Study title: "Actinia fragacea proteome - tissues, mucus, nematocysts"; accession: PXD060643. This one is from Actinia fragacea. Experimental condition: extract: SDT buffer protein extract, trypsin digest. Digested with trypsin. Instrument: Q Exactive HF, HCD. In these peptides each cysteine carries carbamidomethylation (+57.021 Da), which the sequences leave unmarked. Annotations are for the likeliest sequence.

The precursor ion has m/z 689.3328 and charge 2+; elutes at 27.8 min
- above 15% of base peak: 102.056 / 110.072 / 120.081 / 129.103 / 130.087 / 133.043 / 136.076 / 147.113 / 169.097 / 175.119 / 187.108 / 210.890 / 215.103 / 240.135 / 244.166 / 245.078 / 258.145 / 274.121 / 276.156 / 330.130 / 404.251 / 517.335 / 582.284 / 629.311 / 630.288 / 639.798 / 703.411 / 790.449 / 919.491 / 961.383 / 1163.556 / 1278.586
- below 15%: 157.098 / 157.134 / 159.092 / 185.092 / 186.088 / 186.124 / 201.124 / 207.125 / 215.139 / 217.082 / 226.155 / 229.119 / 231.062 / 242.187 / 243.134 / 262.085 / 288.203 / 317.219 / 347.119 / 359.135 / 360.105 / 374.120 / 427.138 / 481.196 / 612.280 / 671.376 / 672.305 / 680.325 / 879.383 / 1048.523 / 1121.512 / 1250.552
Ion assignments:
129.103	y1-H2O
147.113	y1
1278.586	y10
790.449	y6
404.251	y3
1163.556	y9
215.103	b2
187.108	a2
919.491	y7
639.798	y10 2+
130.087	y1-NH3
276.156	y2
330.130	b3
245.078	internal DE
258.145	y2-H2O
582.284	y9 2+
517.335	y4
102.056	Imm-E
703.411	y5
274.121	internal SW
1048.523	y8
217.082	internal ES
360.105	internal DDE
159.092	Imm-W
680.325	precursor-H2O 2+
231.062	internal DD
374.120	internal DEE
242.187	internal IK
Suggested sequence: VDDEESWIKEK
Est. probability: 99%
PTMs: none | Formula: C60H92N14O23 | Precursor error: +3.7 ppm | Explained intensity: 56% | Cleavages seen: 10 of 10 | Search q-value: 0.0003 | From protein: Spectrin alpha chain, non-erythrocytic 1-like (LOC116308157, A0A6P8J9G7) | Observed mass: 1376.651 Da